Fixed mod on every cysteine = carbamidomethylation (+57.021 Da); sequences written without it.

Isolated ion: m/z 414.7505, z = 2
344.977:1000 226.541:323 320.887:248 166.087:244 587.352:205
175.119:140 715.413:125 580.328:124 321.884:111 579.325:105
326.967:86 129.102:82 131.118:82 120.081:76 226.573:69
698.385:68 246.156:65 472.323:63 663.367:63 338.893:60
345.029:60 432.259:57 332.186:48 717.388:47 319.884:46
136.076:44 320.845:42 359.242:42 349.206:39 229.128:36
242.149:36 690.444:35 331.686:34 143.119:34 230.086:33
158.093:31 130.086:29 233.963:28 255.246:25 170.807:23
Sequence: IQDIIAR 0.98
Formula: C36H65N11O11 | Calculated mass: 827.4865 Da | Matched intensity: 21% | Measured neutral mass: 827.486 Da | Order taken from the database: none
Peaks accounted for:
mz,ion
175.119,y1
246.156,y2
359.242,y3
472.323,y4
587.352,y5
715.413,y6
242.149,b2
158.093,y1-NH3
229.128,y2-NH3
698.385,y6-NH3
349.206,y6-H2O²⁺

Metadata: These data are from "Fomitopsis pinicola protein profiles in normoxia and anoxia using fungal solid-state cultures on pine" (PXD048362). Species sampled: Fomitopsis pinicola. The peptides result from digestion with trypsin. Source instrument: Orbitrap Exploris 480.